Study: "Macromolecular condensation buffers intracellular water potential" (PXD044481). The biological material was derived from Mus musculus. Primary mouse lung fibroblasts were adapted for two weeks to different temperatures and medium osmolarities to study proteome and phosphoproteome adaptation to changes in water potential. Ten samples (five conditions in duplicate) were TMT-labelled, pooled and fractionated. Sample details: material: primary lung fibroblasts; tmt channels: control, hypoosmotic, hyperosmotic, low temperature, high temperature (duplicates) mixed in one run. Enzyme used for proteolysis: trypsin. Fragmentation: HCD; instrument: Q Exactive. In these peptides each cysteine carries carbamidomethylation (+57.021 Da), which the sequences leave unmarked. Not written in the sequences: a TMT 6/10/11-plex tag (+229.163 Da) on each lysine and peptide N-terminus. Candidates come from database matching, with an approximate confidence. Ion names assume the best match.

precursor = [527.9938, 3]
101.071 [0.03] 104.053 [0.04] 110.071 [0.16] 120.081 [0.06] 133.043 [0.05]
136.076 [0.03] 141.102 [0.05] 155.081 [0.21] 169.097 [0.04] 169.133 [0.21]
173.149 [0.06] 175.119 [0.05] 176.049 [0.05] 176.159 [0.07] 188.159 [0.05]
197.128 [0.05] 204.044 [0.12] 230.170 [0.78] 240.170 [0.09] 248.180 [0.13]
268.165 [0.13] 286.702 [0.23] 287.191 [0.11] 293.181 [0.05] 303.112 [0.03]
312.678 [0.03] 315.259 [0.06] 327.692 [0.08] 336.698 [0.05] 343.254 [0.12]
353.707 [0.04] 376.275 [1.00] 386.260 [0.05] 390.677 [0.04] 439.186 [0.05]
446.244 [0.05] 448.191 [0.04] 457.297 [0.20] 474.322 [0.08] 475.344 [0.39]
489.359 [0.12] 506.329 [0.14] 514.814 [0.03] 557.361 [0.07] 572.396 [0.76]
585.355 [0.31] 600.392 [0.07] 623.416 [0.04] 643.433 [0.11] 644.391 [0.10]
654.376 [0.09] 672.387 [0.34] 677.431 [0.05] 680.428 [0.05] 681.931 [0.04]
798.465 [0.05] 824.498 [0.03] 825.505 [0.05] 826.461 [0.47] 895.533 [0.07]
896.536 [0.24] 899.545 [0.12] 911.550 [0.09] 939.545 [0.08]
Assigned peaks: y1 376.275 | y2 475.344 | y3 572.396 | y3^2 286.702 | y4 643.433 | b1 343.254 | b2 457.297 | b3 585.355 | b4 672.387 | b6 826.461 | b7 939.545 | b4-H2O 654.376 | a1 315.259 | a3 557.361 | a4 644.391 | a6 798.465 | a7 911.550 | internal-AP-CO 141.102 | internal-PG 155.081 | internal-AP 169.097 | internal-PV-CO 169.133 | internal-PV 197.128 | internal-PGL 268.165 | imm Q 101.071 | tag ion 230.170
Potential peptides: {"LNQSPGLAPVK": 0.99}
Monoisotopic mass: 1580.9656 Da
Matched intensity: 69%